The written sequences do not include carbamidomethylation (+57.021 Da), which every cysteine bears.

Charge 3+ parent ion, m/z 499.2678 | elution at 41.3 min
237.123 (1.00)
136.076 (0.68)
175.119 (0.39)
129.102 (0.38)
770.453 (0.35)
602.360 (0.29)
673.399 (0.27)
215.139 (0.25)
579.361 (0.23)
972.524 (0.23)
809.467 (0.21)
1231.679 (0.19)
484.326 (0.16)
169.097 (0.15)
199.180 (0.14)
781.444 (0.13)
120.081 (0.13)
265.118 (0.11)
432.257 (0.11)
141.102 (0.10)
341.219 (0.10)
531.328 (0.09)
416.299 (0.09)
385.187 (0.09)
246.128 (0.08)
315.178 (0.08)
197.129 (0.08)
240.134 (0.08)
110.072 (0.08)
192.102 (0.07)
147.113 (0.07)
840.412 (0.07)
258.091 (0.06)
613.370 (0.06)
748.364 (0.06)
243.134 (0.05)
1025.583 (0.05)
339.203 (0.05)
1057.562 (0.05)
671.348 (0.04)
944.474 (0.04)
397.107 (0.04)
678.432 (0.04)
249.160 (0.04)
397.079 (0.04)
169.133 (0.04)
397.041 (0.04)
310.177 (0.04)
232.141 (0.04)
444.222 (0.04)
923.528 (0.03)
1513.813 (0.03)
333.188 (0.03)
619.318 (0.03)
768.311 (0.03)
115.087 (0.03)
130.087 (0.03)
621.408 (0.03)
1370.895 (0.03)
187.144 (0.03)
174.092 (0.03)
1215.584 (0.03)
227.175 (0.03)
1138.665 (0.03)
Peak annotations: y1 175.119, y4 484.326, y5 613.370, y10 1231.679, b2 265.118, y7-NH3 809.467, y8-NH3 972.524, a2 237.123, Y immonium 136.076
Best hit: TYEIYGREPVLR [90%]
Calculated mass: 1494.7831 Da | Precursor mass error: -1.0 ppm | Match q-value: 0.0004 | Protein match: DNA damage-binding protein 1 (A0A3Q0KTB3) | Position in protein: 204-215 | Taxon: Schistosoma mansoni | Observed mass: 1494.782 Da | Residues whose order the peaks leave open: T1-Y2, E3-R7, P9-L11
Apparently also in the isolation window: LLPAAVVASR (2+), giving b2 227.175, y3 333.188, y4 432.257, y5 531.328, y6 602.360, y7 673.399, y8 770.453

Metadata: The sample is from Schistosoma mansoni. Sample conditions: material: esophageal fragment; time: adult, 45 days after mouse infection. Digestion protease: trypsin.